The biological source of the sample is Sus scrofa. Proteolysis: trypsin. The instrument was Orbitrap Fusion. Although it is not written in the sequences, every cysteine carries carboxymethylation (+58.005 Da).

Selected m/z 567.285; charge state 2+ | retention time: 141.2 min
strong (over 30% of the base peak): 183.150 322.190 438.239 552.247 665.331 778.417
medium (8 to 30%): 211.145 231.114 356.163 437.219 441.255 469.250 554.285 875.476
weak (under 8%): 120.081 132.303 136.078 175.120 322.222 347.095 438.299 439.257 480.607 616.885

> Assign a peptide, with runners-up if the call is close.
{"(pyro)-QFPILDDFR": "99%"}

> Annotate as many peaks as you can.
665.331 y5 | 183.150 int PI-CO | 322.190 y2 | 438.239 y7^2 | 552.247 y4 | 778.417 y6 | 356.163 b3 | 441.255 a4 | 211.145 int PI | 437.219 y3 | 231.114 a2 | 875.476 y7 | 554.285 int PILDD | 469.250 b4 | 120.081 Imm-F | 175.120 y1 | 439.257 int PILD

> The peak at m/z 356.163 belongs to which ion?
m/z 356.163: b3, the first 3 residues (QFP), charge 1+.

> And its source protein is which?
Serpin family D member 1 (SERPIND1, A0A8D0JJ69), residues 247 to 255; the same sequence is also encoded elsewhere (other genes: 2).

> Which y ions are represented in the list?
y1, y2, y3, y4, y5, y6 and y7.